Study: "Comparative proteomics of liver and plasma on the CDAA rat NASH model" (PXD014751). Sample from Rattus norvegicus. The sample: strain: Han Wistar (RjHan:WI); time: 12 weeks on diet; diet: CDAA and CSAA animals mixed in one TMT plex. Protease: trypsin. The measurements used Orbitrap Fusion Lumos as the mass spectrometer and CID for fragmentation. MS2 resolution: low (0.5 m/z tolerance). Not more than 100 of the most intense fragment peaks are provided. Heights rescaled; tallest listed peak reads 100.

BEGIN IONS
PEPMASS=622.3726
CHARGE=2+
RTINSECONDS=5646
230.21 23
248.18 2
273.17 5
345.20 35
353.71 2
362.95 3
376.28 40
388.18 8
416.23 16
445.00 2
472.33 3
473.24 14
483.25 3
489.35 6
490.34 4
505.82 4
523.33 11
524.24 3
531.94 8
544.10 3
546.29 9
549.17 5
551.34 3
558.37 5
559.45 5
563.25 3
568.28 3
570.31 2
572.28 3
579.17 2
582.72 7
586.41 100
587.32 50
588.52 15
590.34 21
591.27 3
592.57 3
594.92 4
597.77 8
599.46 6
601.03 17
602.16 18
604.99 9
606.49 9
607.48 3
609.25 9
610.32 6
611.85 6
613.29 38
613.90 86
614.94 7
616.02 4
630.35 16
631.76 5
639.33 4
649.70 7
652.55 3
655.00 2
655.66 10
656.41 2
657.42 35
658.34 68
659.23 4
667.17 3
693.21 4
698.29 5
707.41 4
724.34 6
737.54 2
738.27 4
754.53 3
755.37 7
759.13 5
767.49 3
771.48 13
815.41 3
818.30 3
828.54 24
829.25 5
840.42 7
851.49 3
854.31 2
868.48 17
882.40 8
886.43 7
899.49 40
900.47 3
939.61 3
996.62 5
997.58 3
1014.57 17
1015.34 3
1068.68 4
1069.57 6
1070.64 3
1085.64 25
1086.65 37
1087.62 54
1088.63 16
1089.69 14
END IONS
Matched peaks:
376.28 → y1 +K[TMT6plex]
489.35 → y2 +L
586.41 → y3 +P
657.42 → y4 +A
771.48 → y5 +N
828.54 → y6 +G
899.49 → y7 +A
345.20 → b1 +[TMT6plex]-D
416.23 → b2 +A
473.24 → b3 +G
658.34 → b5 +NA
755.37 → b6 +P
868.48 → b7 +L
472.33 → y2-NH3
570.31 → b4-NH3
851.49 → b7-NH3
388.18 → a2
630.35 → a5
613.29 → parent-H2O²⁺
659.23 → b5 13C
900.47 → y7 13C
Matches: {"[TMT6plex]-DAGNAPLK[TMT6plex]": 0.99}
Elemental formula: C49[13C]8H96N12[15N]2O16; Calculated monoisotopic mass: 1242.7338 Da; Residues the ladder does not order: none